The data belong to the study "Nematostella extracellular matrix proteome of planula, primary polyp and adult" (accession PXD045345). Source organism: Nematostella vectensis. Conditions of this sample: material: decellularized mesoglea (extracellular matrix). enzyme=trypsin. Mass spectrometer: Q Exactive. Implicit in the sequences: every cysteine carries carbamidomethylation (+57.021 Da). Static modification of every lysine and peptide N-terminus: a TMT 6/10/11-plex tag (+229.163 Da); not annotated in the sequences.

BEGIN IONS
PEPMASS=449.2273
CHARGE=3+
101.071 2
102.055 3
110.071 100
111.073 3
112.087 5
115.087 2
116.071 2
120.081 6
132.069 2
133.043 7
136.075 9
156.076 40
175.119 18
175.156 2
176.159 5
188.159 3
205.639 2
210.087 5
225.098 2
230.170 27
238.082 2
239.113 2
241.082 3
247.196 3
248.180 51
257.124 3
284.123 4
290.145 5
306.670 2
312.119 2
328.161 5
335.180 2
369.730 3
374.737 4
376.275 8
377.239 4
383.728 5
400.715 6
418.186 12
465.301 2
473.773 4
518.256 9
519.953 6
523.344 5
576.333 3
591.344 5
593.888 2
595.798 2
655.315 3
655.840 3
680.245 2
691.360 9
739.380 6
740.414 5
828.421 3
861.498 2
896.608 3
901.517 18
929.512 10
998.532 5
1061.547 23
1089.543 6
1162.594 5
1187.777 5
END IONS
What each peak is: 175.119 (y(1)) | 290.145 (y(2)) | 518.256 (y(4)) | 655.315 (y(5)) | 328.161 (y(5)^2) | 377.239 (b(1)) | 576.333 (b(3)) | 691.360 (b(4)) | 828.421 (b(5)) | 101.071 (imm(Q)) | 102.055 (imm(E)) | 110.071 (imm(H)) | 112.087 (imm(R-NH3)) | 120.081 (imm(F)) | 230.170 (cleaved tag) | 111.073 (imm(H) iso1)
Peptide matches: {"FAQDHVEDR": "95%"}
Molecular formula: C55[13C]4H89N16[15N]O19
Error: -1.8 ppm
Intensity explained: 40%
Cleavages seen: 6 of 8
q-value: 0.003
Measured neutral mass: 1344.660 Da